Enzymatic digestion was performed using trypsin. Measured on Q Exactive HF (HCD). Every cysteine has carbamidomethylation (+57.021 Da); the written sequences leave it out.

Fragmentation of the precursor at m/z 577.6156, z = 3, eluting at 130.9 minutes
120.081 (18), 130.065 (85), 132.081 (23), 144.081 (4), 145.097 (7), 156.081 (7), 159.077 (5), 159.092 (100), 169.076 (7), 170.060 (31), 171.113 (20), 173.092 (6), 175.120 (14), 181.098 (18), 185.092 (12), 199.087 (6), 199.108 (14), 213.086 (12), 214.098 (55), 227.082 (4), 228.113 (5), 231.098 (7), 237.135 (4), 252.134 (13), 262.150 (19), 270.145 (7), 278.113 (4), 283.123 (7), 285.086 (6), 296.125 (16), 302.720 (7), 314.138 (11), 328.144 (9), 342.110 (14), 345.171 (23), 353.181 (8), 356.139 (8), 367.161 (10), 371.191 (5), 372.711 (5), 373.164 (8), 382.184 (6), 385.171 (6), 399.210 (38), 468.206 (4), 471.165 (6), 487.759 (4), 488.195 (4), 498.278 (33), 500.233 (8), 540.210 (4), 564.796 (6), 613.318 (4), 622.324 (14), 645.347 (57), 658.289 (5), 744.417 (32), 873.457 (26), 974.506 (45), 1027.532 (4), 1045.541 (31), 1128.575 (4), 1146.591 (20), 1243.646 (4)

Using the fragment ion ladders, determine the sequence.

With a charge of 3+, the precursor at m/z 577.6156 amounts to 1729.825 Da as a neutral molecule.

y ions read from the C-terminal end; the starting point is water plus a proton (19.018):
y1 175.120: +156.102 = R
y2 262.150: +87.030 = S
y3 399.210: +137.060 = H
y4 498.278: +99.068 = V
y5 645.347: +147.069 = F
y6 744.417: +99.070 = V
y7 873.457: +129.040 = E
y8 974.506: +101.049 = T
y9 1045.541: +71.035 = A
y10 1146.591: +101.050 = T
y11 1243.646: +97.055 = P
MH+ minus the last y ion: 487.19 = a gap of unknown composition

Starting from a proton (1.007), the b series reads from the N-terminus:
b2 373.164: +372.157 = tentatively W + W
b3 488.195: +115.031 = D

These steps get as far as <372.157>DPTATEVFVHSR, leaving the gaps open.

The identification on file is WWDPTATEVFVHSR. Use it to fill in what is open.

- WW: calculated 372.159, observed 372.157
Whole peptide: calculated 1729.821 Da, measured 1729.825.

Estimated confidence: 99%
Peak assignments: 175.120 y1 | 262.150 y2 | 399.210 y3 | 498.278 y4 | 645.347 y5 | 744.417 y6 | 372.711 y6^2 | 873.457 y7 | 974.506 y8 | 487.759 y8^2 | 1045.541 y9 | 1146.591 y10 | 1243.646 y11 | 622.324 y11^2 | 373.164 b2 | 488.195 b3 | 382.184 y3-17 | 1027.532 y9-18 | 1128.575 y10-18 | 564.796 y10-18^2 | 613.318 y11-18^2 | 345.171 a2 | 145.097 internal TA-28 | 171.113 internal PT-28 | 173.092 internal TA | 181.098 internal PT-18 | 185.092 internal DP-28 | 199.108 internal PT | 213.086 internal DP | 231.098 internal TE | 237.135 internal VH | 252.134 internal PTA-18 | 270.145 internal PTA | 296.125 internal DPT-18 | 314.138 internal DPT | 371.191 internal PTAT | 385.171 internal DPTA | 500.233 internal PTATE | 120.081 imm. F | 159.092 imm. W